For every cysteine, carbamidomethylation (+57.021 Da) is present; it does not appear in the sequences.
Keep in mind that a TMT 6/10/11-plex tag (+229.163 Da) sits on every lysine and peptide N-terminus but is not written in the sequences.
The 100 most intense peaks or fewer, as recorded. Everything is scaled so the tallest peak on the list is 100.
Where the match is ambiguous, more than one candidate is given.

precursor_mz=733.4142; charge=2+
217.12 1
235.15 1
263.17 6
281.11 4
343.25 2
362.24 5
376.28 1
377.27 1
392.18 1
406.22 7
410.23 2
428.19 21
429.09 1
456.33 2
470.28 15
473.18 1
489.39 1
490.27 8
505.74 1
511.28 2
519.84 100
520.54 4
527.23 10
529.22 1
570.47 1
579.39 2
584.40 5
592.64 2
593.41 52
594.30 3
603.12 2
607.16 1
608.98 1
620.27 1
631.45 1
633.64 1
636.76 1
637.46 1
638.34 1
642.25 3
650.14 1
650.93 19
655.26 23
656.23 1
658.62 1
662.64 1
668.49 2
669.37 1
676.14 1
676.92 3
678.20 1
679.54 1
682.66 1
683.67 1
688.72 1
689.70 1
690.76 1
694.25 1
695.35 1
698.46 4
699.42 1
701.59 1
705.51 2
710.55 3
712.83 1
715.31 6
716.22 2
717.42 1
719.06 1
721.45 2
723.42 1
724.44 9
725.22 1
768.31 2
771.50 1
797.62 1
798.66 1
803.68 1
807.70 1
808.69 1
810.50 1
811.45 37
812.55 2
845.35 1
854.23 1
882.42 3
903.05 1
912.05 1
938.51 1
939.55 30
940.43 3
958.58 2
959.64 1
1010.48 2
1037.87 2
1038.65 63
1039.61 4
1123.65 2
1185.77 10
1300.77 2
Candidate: ILQNIQVFDF (prob. 0.99)
PTMs: only the fixed ones
Precursor mass error: -2.8 ppm
Share of listed intensity explained: 45%
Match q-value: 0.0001
Protein match: Aldo-keto reductase family 1 member A1 (Akr1a1, P51635)
Assigned peaks:
* 1038.65 = b7
* 811.45 = b5
* 939.55 = b6
* 655.26 = y5
* 428.19 = y3
* 1185.77 = b8
* 527.23 = y4
* 724.44 = precursor-H2O^2
* 263.17 = y2-H2O
* 584.40 = b3
* 698.46 = b4
* 281.11 = y2
* 1039.61 = b7 13C
* 882.42 = y7
* 940.43 = b6 13C
* 456.33 = b2
* 1123.65 = y9
* 1010.48 = y8
* 812.55 = b5 13C
* 429.09 = y3 13C
* 656.23 = y5 13C
* 699.42 = b4 13C

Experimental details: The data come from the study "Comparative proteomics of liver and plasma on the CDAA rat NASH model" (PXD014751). Origin (species): Rattus norvegicus. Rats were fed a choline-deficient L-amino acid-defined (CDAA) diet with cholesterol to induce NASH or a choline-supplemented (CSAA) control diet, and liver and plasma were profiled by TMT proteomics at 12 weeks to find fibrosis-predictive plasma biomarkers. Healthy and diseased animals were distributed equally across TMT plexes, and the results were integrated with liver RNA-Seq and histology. Conditions of this sample: strain: Han Wistar (RjHan:WI); time: 12 weeks on diet; diet: CDAA and CSAA animals mixed in one TMT plex. The protease used was trypsin. Tandem mass spectra were obtained on Orbitrap Fusion Lumos by means of CID fragmentation. MS2 resolution: low (0.5 m/z tolerance).